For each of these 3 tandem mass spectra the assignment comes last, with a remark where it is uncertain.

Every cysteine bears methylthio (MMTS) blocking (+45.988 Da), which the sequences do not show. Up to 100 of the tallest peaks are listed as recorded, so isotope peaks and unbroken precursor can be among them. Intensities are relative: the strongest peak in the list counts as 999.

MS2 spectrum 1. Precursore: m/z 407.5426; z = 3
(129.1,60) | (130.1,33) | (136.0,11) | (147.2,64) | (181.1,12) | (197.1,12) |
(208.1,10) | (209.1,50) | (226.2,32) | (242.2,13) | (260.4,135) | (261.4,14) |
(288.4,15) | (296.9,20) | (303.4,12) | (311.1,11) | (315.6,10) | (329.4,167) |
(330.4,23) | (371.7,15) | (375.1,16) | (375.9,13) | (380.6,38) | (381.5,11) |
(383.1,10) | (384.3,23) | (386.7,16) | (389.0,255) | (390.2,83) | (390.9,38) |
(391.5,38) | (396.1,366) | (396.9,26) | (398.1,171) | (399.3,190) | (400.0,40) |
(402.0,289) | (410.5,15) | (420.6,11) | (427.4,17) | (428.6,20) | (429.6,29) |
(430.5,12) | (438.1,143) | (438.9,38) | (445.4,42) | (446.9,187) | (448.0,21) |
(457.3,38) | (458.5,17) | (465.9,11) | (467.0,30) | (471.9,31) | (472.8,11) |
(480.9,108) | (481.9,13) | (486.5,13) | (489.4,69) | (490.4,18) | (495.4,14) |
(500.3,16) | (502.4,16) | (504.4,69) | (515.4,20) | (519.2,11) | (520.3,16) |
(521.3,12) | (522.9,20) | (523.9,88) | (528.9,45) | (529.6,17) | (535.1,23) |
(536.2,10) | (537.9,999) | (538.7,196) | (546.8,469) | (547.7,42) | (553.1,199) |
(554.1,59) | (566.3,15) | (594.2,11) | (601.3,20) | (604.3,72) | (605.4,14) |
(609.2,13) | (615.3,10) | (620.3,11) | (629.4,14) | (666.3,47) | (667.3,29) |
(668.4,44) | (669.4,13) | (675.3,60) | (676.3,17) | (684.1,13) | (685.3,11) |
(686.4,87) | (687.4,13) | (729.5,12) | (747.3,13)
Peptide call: GRDQYRPSNK
Confidence in the match: good
Other contenders: n/a
PTMs: none
Calculated mass: 1219.6058 Da
Bond coverage: 6 of 9
Explained peaks: 129.1 y1-H2O, 147.2 y1, 329.4 b3, 389.0 b6^2, 445.4 y4, 446.9 y7^2, 457.3 b4, 480.9 b8^2, 504.4 y8^2, 537.9 b9^2

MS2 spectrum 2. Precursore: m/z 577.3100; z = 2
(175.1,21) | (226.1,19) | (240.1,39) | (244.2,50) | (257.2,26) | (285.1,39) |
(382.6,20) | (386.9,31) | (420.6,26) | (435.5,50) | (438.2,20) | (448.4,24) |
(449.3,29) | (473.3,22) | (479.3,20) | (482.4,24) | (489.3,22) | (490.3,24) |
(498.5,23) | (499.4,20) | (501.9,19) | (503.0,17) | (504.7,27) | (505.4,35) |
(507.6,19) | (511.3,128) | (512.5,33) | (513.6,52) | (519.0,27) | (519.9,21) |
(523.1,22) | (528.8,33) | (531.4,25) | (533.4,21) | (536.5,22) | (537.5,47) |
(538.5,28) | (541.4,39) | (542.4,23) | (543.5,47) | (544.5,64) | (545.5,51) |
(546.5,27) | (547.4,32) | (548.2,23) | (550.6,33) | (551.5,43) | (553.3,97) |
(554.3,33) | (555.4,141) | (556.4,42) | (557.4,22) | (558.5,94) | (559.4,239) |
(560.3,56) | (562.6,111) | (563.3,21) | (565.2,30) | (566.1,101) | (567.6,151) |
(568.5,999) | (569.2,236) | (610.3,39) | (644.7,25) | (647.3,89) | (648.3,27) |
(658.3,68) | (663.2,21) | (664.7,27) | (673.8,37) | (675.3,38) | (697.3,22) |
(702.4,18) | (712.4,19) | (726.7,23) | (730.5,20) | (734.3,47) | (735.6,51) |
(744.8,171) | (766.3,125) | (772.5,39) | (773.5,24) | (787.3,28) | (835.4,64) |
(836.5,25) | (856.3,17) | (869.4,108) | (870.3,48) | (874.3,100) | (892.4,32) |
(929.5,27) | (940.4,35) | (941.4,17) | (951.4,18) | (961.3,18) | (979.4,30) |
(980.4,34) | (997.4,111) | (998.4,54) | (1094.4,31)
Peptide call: none found

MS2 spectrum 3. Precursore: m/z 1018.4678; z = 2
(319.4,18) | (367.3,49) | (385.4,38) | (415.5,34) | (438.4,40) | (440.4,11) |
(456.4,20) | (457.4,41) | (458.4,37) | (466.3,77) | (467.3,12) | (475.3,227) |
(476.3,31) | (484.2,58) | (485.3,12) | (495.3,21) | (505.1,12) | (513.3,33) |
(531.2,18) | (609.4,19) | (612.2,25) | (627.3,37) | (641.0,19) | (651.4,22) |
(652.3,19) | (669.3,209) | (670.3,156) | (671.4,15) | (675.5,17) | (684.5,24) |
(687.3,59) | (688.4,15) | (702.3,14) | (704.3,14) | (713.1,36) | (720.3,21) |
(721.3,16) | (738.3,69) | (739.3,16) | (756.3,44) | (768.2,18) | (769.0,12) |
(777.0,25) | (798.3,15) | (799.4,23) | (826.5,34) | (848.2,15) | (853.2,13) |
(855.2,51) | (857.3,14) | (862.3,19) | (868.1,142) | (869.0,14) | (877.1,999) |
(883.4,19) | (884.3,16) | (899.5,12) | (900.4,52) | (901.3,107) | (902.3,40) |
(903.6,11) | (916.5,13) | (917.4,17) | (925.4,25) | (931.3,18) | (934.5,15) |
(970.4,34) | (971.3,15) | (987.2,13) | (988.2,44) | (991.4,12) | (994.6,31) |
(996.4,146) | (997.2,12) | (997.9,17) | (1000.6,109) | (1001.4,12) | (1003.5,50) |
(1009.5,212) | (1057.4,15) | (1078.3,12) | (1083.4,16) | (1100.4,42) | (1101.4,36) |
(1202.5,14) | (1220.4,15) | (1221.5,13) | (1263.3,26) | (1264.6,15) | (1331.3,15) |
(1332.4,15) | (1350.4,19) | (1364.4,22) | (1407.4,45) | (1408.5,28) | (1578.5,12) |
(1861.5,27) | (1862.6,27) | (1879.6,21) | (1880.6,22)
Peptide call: (pyro)-QGDTVQGSYSLTEPDGSRR
Confidence in the match: firm
Other contenders: n/a
PTMs: cyclisation to pyroglutamate on the N-terminus
Calculated mass: 2034.9243 Da
Bond coverage: 8 of 18
Explained peaks: 367.3 b4-H2O, 457.4 y4-H2O, 466.3 b5-H2O, 467.3 b5-H2O 13C, 475.3 y4, 476.3 y4 13C, 484.2 b5, 485.3 b5 13C, 612.2 b6, 651.4 b7-H2O, 669.3 b7, 684.5 y12^2, 687.3 y6, 688.4 y6 13C, 713.1 y13^2, 738.3 b8-H2O, 756.3 b8, 777.0 y14^2, 799.4 y7-NH3, 826.5 y15^2, 868.1 y16-H2O^2, 877.1 y16^2, 900.4 y8-NH3, 901.3 b9-H2O, 925.4 y17-H2O^2, 1009.5 precursor-H2O^2

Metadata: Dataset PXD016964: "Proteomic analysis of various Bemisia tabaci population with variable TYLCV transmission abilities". Material from Bemisia tabaci was analysed. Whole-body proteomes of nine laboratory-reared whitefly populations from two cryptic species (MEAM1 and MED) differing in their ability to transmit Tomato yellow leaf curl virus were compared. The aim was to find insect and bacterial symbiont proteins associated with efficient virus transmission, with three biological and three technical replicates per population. Sample details: material: whole adult insects; medium: cotton seedlings. Digestion of the proteins employed trypsin. Acquisition was done on LTQ Orbitrap Velos. Fragment m/z values are accurate only to about 0.5.